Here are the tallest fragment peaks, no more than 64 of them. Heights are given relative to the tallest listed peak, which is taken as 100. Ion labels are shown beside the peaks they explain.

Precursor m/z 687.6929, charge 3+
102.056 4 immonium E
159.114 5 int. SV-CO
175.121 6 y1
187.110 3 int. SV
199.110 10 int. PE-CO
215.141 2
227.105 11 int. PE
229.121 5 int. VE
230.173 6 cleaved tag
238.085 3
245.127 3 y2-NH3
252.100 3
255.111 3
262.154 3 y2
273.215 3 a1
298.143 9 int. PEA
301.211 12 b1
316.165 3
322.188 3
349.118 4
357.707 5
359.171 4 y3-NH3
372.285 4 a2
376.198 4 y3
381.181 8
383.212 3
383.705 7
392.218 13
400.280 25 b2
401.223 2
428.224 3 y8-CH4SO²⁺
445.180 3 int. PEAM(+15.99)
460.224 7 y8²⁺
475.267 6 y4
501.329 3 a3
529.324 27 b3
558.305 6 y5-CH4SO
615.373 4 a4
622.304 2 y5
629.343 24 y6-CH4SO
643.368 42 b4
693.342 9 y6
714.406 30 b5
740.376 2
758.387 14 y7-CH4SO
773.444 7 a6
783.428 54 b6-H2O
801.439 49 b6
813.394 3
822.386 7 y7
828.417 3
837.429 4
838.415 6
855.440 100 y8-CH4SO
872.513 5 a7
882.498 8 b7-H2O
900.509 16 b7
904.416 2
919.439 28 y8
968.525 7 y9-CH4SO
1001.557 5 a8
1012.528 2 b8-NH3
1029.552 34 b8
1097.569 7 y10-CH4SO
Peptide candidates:
* (+229.16)-AVENASVEIPEAM(+15.99)VNSR [very strong]
Modifications: a TMT 6/10/11-plex tag on the N-terminus and oxidation on M13
Chemical formula: C83[13C]4H146N23[15N]O31S
Precursor mass error: +7.6 ppm
Explained intensity: 89%
Bonds covered: 16 of 16
Source protein: Trigger factor 1 (tig1, Q24SJ8)
Location: 295-311
Protein's organism: Desulfitobacterium hafniense
Precursor neutral mass: 2060.057 Da

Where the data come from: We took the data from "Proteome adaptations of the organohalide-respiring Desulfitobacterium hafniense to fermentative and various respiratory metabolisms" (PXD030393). Taxonomy: Desulfitobacterium hafniense DCB-2. Experimental condition: strain: DCB-2; material: cells; extract: OFF-Gel peptide fraction; fraction: 01. Proteins were subjected to digestion with trypsin. Instrument = Orbitrap Fusion Lumos; fragmentation = HCD.